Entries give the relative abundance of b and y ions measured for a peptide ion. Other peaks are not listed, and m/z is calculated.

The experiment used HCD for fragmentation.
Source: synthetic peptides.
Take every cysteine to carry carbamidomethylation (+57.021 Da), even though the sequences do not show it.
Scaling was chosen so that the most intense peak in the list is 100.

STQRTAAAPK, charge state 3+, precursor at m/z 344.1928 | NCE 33
244.166:100(y_2) 147.113:33(y_1) 421.746:15(y_8++) 315.203:10(y_3) 189.087:8(b_2) 386.240:6(y_4)
472.270:6(y_9++) 716.369:4(b_7) 473.247:4(b_4) 645.331:3(b_6) 574.294:3(b_5) 357.716:2(y_7++)

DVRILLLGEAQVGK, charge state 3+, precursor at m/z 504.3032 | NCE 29
710.456:100(b_6) 688.362:87(y_7) 597.372:48(b_5) 502.298:23(y_5) 801.446:19(y_8) 303.203:15(y_3)
631.341:14(y_6) 823.540:13(b_7) 204.134:11(y_2) 484.288:11(b_4) 147.113:10(y_1) 880.561:7(b_8)
401.227:7(y_8++) 431.261:7(y_4) 299.190:6(b_5++) 371.204:5(b_3) 914.531:2(y_9) 355.732:2(b_6++)
648.904:2(y_12++)

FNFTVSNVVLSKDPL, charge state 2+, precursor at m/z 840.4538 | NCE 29
229.155:100(y_2) 262.119:64(b_2) 559.309:34(y_5) 344.182:29(y_3) 1451.753:28(b_13) 1071.604:27(y_10)
672.393:24(y_6) 771.461:20(y_7) 472.277:19(y_4) 409.187:17(b_3) 1170.673:13(y_11) 1271.721:13(y_12)
909.446:11(b_8) 510.235:11(b_4) 1418.789:7(y_13) 984.572:6(y_9) 609.303:5(b_5) 1008.515:5(b_9)
870.529:5(y_8) 810.378:3(b_7) 1121.599:2(b_10) 1336.726:1(b_12) 726.380:1(b_13++) 696.335:1(b_6)
1532.832:1(y_14) 132.102:1(y_1)

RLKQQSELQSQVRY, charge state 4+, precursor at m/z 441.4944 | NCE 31
437.251:100(y_3) 435.743:70(b_7++) 652.341:60(y_5) 492.285:54(b_8++) 565.309:35(y_4) 338.182:34(y_2)
182.081:24(y_1) 270.192:16(b_2) 371.222:12(b_6++) 398.287:11(b_3) 556.315:10(b_9++) 526.346:7(b_4)
599.831:7(b_10++) 870.479:6(b_7) 654.405:6(b_5) 327.706:5(b_5++) 326.674:3(y_5++) 263.677:3(b_4++)
741.437:2(b_6) 983.563:2(b_8) 780.400:2(y_6) 447.246:1(y_7++) 219.129:1(y_3++) 283.158:1(y_4++)
527.966:1(b_13+++) 619.312:1(y_10++) 290.831:1(b_7+++)

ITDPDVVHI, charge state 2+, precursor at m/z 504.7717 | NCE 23
794.404:100(y_7) 679.377:79(y_6) 215.139:56(b_2) 895.452:51(y_8) 330.166:19(b_3) 397.706:16(y_7++)
269.161:14(y_2) 340.192:12(y_6++) 368.229:5(y_3) 448.230:4(y_8++) 877.441:4(b_8) 439.224:4(b_8++)
582.325:4(y_5) 467.298:4(y_4) 132.102:1(y_1) 740.383:1(b_7)

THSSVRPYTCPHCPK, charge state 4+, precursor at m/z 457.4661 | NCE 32
239.114:100(b_2) 530.250:92(y_13+++) 638.308:84(y_5) 404.196:66(y_3) 541.255:47(y_4) 319.658:44(y_5++)
244.166:35(y_2) 147.113:25(y_1) 464.735:23(b_8++) 580.255:17(y_9++) 575.936:17(y_14+++) 595.275:17(b_10++)
707.840:15(y_11++) 751.356:15(y_12++) 501.239:14(y_12+++) 515.259:11(b_9++) 798.339:11(y_6) 475.223:10(b_12+++)
658.305:8(y_10++) 712.330:5(b_12++) 794.872:5(y_13++) 326.146:4(b_3) 899.386:4(y_7) 383.204:4(b_7++)
472.229:4(y_11+++) 528.566:4(b_13+++) 387.172:4(y_9+++) 334.677:4(b_6++) 1062.450:4(y_8) 413.178:4(b_4)
399.673:3(y_6++) 271.131:3(y_4++)

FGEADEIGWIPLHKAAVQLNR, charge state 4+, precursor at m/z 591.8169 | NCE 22
623.873:100(y_11++) 416.251:24(y_11+++) 801.965:17(y_14++) 739.731:16(y_20+++) 677.709:14(y_18+++) 1005.431:13(b_9)
534.979:12(y_14+++) 720.724:11(y_19+++) 205.097:10(b_2) 680.415:9(y_12++) 654.030:8(y_17+++) 649.246:7(b_6)
819.352:6(b_8) 334.140:5(b_3) 572.674:5(y_15+++) 773.454:5(y_13++) 518.804:4(y_9++) 453.945:4(y_12+++)
1118.515:3(b_10) 515.972:3(y_13+++) 520.204:3(b_5) 405.177:3(b_4) 762.330:2(b_7) 858.507:2(y_15++)
615.688:2(y_16+++) 575.346:1(y_10++) 530.305:1(y_4) 402.246:1(y_3) 629.373:1(y_5) 265.656:1(y_4++)

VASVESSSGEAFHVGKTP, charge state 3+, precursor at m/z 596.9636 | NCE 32
116.071:100(y_1) 171.113:91(b_2) 258.145:56(b_3) 217.118:44(y_2) 716.839:36(y_14++) 652.318:34(y_13++)
1216.596:34(y_12) 608.801:26(y_12++) 638.362:25(y_6) 1129.564:23(y_11) 1042.532:22(y_10) 809.889:16(y_16++)
402.235:16(y_4) 501.303:14(y_5) 565.285:14(y_11++) 856.468:11(y_8) 1303.628:10(y_13)